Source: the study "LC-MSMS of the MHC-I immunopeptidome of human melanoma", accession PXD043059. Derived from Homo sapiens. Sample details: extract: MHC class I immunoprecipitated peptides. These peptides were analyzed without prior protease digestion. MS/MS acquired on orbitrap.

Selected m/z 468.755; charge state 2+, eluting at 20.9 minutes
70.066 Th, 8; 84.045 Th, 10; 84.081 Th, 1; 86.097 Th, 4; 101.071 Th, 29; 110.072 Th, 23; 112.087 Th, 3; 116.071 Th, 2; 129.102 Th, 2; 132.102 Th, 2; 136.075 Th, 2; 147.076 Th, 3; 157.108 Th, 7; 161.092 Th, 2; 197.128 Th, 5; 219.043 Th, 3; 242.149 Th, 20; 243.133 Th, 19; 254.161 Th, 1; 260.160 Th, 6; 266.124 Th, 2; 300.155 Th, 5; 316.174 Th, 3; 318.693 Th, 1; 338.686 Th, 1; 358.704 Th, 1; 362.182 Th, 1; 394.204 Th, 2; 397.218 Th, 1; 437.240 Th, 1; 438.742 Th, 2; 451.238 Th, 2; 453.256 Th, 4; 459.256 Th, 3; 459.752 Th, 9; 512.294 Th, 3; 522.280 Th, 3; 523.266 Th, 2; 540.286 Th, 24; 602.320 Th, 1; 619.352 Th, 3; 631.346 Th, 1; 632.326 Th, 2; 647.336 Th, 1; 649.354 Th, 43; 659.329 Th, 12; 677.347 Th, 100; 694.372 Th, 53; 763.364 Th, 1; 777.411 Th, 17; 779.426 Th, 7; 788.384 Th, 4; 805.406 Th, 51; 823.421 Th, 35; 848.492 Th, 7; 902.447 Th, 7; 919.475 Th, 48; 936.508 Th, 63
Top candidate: RPQASHQL
Conf.: 99%
Matched intensity: 58% | Protein: Uroporphyrinogen decarboxylase (UROD, P06132) | Protein's organism: Homo sapiens | Observed mass: 935.495 Da
Assigned peaks:
b6 677.347
b7 805.406
a6 649.354
imm(Q) 101.071
b5 540.286
imm(H) 110.072
y2-H2O 242.149
y2-NH3 243.133
a7 777.411
imm(Q-NH3) 84.045
precursor-H2O^2 459.752
imm(P) 70.066
y2 260.160
b7-NH3 788.384
imm(L/I) 86.097
b4 453.256
b5-H2O 522.280
imm(R-NH3) 112.087
a5 512.294
b7-H2O^2 394.204
internal HQ 266.124
y1 132.102
b5-NH3 523.266
b2 254.161
y3 397.218